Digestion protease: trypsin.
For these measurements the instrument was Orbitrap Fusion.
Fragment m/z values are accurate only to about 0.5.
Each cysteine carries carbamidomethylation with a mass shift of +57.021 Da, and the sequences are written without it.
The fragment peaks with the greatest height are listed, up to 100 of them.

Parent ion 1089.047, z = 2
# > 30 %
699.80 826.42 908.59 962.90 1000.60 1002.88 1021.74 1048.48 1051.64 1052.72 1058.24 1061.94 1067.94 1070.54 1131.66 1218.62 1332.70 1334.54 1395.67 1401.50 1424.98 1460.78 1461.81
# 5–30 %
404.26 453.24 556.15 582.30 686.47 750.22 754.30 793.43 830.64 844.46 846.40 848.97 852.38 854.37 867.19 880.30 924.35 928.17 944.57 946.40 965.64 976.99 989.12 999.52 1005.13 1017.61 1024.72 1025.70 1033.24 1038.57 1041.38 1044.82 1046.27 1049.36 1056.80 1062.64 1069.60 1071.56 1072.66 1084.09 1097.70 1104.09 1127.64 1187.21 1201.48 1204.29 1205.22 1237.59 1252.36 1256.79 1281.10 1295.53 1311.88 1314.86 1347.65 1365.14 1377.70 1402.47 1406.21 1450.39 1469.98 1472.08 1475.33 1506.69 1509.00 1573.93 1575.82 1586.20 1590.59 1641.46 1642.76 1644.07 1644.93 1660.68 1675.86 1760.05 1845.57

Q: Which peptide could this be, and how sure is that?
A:
* GNVFDALQNSGMLAELLAEGK (confidence 98%)

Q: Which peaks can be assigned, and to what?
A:
404.26 y4
830.64 y8
1131.66 y11
1218.62 y12
1332.70 y13
1460.78 y14
1573.93 y15
1760.05 y17
1347.65 b13
1660.68 b16
1642.76 b16-H2O
1461.81 y14 iso1

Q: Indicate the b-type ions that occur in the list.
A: b13 and b16.

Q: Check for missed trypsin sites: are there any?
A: No site was missed.